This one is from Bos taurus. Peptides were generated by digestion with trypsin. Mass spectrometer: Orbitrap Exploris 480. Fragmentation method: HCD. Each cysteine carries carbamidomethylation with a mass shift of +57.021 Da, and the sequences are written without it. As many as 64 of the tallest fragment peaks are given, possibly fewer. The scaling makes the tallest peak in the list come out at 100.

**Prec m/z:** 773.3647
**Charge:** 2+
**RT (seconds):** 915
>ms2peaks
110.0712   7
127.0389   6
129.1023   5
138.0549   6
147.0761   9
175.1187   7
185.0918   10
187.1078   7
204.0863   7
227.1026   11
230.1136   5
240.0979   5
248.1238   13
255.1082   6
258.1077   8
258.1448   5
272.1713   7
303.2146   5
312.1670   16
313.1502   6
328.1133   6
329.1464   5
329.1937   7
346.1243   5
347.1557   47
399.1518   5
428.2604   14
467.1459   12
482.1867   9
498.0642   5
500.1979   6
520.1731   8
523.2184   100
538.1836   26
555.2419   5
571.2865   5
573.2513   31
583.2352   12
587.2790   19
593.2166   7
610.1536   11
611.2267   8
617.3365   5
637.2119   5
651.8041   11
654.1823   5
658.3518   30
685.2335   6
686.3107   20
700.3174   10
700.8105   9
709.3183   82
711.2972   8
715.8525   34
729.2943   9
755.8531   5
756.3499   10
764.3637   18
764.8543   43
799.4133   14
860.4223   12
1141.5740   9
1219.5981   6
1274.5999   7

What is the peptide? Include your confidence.
DRGELN(+0.98)NEQGERK - 0.98

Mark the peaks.
y(1)-H2O+ = 129.1023 | b(2)-NH3+ = 255.1082 | y(2)+ = 303.2146 | b(5)+ = 571.2865 | y(5)+ = 617.3365 | b(6)+ = 686.3107 | b(12)++ = 700.3174 | y(12)++ = 715.8525 | prec-H2O++ = 764.3637 | prec-NH3++ = 764.8543 | y(7)+ = 860.4223 | y(11)+ = 1274.5999

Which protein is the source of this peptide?
Sodium/potassium-transporting ATPase subunit beta (ATP1B1, G3MWR4), residues 135 to 147.

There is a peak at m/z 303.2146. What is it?
mz=303.2146; ion=y(2)+; description=the last 2 residues (RK), charge 1+

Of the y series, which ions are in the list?
y2, y5, y7, y11 and y12.

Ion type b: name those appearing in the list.
b5, b6 and b12.